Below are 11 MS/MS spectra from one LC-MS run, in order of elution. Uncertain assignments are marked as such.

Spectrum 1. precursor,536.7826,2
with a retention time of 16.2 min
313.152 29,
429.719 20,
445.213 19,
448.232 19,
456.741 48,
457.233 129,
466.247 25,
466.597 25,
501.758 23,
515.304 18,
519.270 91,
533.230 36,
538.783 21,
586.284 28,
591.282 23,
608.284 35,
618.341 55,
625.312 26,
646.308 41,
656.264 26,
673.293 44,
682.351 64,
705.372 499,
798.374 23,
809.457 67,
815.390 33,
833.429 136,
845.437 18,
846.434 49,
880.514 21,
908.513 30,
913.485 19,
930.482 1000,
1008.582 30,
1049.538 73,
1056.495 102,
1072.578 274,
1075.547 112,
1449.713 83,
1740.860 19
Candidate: AAPQSVC(cam)ALR
Assignment confidence: 99%
Alternatives: none in contention
Molecular formula: C44H77N15O14S
Matched intensity: 58%
Cleavages seen: 5 of 9
Protein match: Alpha-2-macroglobulin (A2M, P01023)
Order not shown by the fragments: C7-R10
Matched peaks: 930.482 = y(8), 705.372 = y(6), 833.429 = y(7), 457.233 = y(8)-NH3^2, 519.270 = y(4), 618.341 = y(5), 456.741 = y(8)-H2O^2, 313.152 = int(PQS)

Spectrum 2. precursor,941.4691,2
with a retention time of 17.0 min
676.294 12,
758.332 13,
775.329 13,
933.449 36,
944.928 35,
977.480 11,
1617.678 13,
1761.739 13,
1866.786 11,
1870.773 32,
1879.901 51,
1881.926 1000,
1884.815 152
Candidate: HEQVGGPSLTSDLQAQSK
Assignment confidence: 55%
Alternatives: none in contention
Matched peaks: 1881.926 = prec, 775.329 = b(8)-NH3, 977.480 = y(9)

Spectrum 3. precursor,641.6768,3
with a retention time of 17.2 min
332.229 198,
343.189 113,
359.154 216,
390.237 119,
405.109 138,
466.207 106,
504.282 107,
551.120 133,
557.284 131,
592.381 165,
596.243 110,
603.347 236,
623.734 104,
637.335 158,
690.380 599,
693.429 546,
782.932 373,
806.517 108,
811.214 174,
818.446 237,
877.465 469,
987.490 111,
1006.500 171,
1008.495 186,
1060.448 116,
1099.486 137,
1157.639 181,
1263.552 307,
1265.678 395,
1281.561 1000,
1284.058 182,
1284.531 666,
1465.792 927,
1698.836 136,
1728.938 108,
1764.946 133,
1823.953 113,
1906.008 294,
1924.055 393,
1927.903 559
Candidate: TGEAVAEKDSEITFIK(cam)K
Assignment confidence: 70%
Alternatives: TGEAVAEKDSEITFIKK(cam), 5%
Matched peaks under the best match: 1465.792 = y(12), 693.429 = y(5), 782.932 = y(13)^2, 818.446 = y(14)^2, 359.154 = b(4), 332.229 = y(2), 592.381 = y(4), 1099.486 = b(11)-H2O, 1764.946 = y(15), 806.517 = y(6)

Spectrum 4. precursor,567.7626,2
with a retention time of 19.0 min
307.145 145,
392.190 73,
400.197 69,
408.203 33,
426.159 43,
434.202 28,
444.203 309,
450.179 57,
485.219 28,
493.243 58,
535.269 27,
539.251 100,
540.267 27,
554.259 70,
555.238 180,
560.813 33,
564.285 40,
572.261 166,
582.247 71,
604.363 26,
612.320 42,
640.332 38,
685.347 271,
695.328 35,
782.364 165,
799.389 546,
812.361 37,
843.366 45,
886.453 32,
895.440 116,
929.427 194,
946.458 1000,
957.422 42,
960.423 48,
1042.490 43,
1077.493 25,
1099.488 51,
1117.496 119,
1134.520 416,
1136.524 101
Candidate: GMFNIQHC(cam)K
Assignment confidence: 99%
Alternatives: none in contention
Molecular formula: C48H75N15O13S2
Matched intensity: 74%
Cleavages seen: 7 of 8
Protein match: Alpha-1-antitrypsin (SERPINA1, P01009)
Order not shown by the fragments: C8-K9
Matched peaks: 946.458 = y(7), 799.389 = y(6), 1134.520 = prec, 444.203 = y(3), 685.347 = y(5), 929.427 = y(7)-NH3, 555.238 = y(4)-NH3, 572.261 = y(4), 782.364 = y(6)-NH3, 307.145 = y(2), 539.251 = y(8)^2, 400.197 = y(6)^2, 450.179 = b(4), 426.159 = int(QHC(cam)), 1077.493 = y(8)

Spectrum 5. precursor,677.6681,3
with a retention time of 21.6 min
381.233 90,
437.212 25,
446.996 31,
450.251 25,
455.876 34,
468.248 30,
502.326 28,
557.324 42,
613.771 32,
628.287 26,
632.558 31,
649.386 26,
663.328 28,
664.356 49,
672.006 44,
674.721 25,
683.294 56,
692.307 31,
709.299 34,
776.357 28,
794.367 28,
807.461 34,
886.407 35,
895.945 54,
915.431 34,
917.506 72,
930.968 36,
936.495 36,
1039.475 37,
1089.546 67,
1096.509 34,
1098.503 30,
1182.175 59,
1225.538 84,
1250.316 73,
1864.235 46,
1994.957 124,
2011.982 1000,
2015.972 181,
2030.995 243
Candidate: QLKEHAVEGDC(cam)DFQ(deam)LLK
Assignment confidence: 85%
Alternatives: none in contention
Molecular formula: C88H139N23O30S
Matched intensity: 21%
Cleavages seen: 6 of 16
Protein match: Alpha-2-HS-glycoprotein (AHSG, P02765)
Order not shown by the fragments: Q1-V7, D10-D12, Q14-L15, L16-K17
Matched peaks: 2030.995 = prec, 1225.538 = y(10), 1089.546 = b(10)-H2O, 683.294 = b(12)-NH3^2, 1039.475 = y(8), 886.407 = b(15)^2, 1096.509 = y(9), 468.248 = b(8)^2, 502.326 = y(4), 649.386 = y(5)

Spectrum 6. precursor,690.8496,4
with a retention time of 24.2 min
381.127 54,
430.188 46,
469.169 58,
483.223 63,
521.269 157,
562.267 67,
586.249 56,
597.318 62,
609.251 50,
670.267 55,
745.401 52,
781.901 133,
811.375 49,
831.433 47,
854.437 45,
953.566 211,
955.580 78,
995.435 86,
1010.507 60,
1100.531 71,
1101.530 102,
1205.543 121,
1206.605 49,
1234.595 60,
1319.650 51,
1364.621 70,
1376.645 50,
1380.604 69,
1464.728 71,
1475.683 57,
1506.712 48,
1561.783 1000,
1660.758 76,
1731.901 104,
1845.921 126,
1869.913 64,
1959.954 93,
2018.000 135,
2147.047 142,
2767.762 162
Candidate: SLLSNVEGDNAVPMQHN(deam)NRPTQPLK
Assignment confidence: 65%
Alternatives: SLLSNVEGDNAVPMQ(deam)HNNRPTQPLK, 10%; SLLSNVEGDNAVPMQHNN(deam)RPTQPLK, 5%
Matched peaks under the best match: 1561.783 = y(13), 953.566 = y(8), 521.269 = y(13)^3, 2147.047 = y(19), 2018.000 = y(18), 1845.921 = y(16), 1731.901 = y(15), 1464.728 = y(12), 1100.531 = b(11), 597.318 = b(6)-NH3, 609.251 = int(PMQHN(deam))

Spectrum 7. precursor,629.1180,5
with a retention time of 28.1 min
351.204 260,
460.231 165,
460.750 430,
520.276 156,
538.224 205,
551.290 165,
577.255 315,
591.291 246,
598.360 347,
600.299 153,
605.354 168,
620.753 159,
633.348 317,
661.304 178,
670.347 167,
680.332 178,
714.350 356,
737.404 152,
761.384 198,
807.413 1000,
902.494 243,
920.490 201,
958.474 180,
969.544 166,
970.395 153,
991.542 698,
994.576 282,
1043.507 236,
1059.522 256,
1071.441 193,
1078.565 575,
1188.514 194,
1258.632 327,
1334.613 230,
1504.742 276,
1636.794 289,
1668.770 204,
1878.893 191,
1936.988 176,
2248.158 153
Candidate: KVADALTN(deam)AVAHVDDM(ox)PNALSALSDLHAHK
Assignment confidence: 75%
Alternatives: none in contention
Matched peaks: 807.413 = y(7), 991.542 = y(9), 1078.565 = y(10), 460.750 = y(8)^2, 598.360 = b(6), 1504.742 = b(15)-NH3, 902.494 = y(8)-H2O, 1668.770 = b(16), 920.490 = y(8), 761.384 = b(15)^2, 605.354 = y(5), 737.404 = y(14)^2

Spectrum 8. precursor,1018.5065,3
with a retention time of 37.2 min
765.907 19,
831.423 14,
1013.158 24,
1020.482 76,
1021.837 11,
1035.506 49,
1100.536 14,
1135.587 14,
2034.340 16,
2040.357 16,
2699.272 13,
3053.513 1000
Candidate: VADALTNAVAHVDDMPNALSALSDLH(cam)AHK
Assignment confidence: 15%
Alternatives: VADALTNAVAHVDDMPNALSALSDLHAH(cam)K, 15%
Matched peaks under the best match: 3053.513 = prec, 765.907 = y(14)^2, 1135.587 = y(10), 831.423 = y(15)^2, 2699.272 = b(26)

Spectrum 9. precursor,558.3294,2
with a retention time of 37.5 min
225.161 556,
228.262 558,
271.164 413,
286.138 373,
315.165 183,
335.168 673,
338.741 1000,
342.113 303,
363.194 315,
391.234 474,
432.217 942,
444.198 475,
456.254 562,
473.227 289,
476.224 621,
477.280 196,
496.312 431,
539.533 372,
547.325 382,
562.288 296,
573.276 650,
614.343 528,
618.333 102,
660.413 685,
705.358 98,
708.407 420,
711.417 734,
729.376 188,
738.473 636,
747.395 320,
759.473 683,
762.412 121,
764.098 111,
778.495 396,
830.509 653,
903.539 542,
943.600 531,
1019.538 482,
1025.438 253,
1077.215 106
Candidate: DGLAVIGVLMK
Assignment confidence: 99%
Alternatives: none in contention
Molecular formula: C50H90N12O14S
Matched intensity: 25%
Cleavages seen: 6 of 10
Protein match: Carbonic anhydrase 1 (CA1, P00915)
Order not shown by the fragments: D1-G2, G7-V8, L9-K11
Matched peaks: 660.413 = y(6), 759.473 = y(7), 830.509 = y(8), 456.254 = b(5), 943.600 = y(9), 391.234 = y(3), 547.325 = y(5), 286.138 = b(3)

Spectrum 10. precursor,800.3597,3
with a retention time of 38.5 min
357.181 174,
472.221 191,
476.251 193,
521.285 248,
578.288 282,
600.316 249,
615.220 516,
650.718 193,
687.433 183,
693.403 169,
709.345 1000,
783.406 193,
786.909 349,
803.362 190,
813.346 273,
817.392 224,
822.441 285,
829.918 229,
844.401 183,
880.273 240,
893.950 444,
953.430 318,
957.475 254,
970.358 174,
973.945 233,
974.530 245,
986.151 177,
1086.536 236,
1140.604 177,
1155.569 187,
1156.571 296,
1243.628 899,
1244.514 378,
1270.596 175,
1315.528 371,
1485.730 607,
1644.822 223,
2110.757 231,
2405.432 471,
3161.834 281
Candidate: FGSYC(cam)PTTC(cam)GIADFLST(-h2o)YQTK
Assignment confidence: 10%
Alternatives: FGSYC(cam)PTTC(cam)GIADFLSTYQT(-h2o)K, 10%; FGSYC(cam)PTTC(cam)GIADFLS(-h2o)TYQTK, 10%
Matched peaks under the best match: 709.345 = y(6), 1485.730 = y(13), 615.220 = b(5), 1244.514 = b(11), 1315.528 = b(12), 822.441 = y(7), 578.288 = y(10)^2, 476.251 = y(8)-H2O^2, 1155.569 = y(10), 844.401 = y(15)^2

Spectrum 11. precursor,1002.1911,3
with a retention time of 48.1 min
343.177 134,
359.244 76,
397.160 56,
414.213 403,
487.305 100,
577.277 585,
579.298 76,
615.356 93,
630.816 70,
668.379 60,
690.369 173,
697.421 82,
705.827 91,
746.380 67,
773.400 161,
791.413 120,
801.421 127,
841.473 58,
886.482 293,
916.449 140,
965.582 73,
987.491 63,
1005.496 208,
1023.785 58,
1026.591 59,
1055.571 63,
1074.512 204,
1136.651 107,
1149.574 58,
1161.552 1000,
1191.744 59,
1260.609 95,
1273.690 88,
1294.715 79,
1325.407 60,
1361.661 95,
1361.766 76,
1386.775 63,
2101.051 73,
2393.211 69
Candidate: (carb)-LWAYLTIQQLLEQTVSASDADQQALR
Assignment confidence: 90%
Alternatives: none in contention
Molecular formula: C132H210N36O44
Matched intensity: 74%
Cleavages seen: 17 of 25
Protein match: Inter-alpha-trypsin inhibitor heavy chain H4 (ITIH4, Q14624)
Order not shown by the fragments: L1-W2, Q8-L10, E12-Q13, A17-S18, A20-D21, A24-R26
Matched peaks: 1161.552 = y(11), 577.277 = b(4), 414.213 = b(3), 886.482 = b(7)-H2O, 1074.512 = y(10), 690.369 = b(5), 773.400 = b(6)-H2O, 916.449 = y(8), 343.177 = b(2), 801.421 = y(7), 791.413 = b(6), 487.305 = y(4), 1361.661 = y(13), 1260.609 = y(12), 615.356 = y(5), 1273.690 = b(10), 359.244 = y(3), 2101.051 = y(19), 630.816 = y(12)^2, 1386.775 = b(11), 1149.574 = y(21)-NH3^2

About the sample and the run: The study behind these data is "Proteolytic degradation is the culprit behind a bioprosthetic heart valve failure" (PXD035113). The sample was prepared from Homo sapiens. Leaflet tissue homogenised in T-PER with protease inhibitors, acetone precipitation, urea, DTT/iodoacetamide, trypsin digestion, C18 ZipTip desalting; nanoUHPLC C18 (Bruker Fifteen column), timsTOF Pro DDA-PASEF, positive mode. For digestion, trypsin was used.